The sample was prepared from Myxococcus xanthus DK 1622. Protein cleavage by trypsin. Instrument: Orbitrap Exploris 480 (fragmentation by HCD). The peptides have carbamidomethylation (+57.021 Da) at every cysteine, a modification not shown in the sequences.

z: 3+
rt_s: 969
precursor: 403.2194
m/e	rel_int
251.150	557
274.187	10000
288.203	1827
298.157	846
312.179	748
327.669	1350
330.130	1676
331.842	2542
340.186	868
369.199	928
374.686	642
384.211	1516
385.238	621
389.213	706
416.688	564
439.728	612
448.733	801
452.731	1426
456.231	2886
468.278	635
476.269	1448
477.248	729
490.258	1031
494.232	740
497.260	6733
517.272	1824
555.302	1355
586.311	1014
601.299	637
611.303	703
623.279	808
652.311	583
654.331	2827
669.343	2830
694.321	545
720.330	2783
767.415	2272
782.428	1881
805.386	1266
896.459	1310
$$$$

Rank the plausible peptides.
TLPELHQDVR
Posterior probability: 0.99

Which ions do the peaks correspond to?
251.150 int. LH
274.187 y2
327.669 y5++
331.842 y8+++
340.186 int. LPE
384.211 y6++
389.213 y3
439.728 y7-H2O++
448.733 y7++
477.248 int. PELH
494.232 int. LHQD
497.260 y8++
517.272 y4
654.331 y5
720.330 int. PELHQD
767.415 y6
896.459 y7
Further peaks fit a co-eluting peptide: VDDVLNVSGHR (3+), giving y2 312.179, b3 330.130, y3 369.199, y4 456.231, y5 555.302, y6 669.343, y7 782.428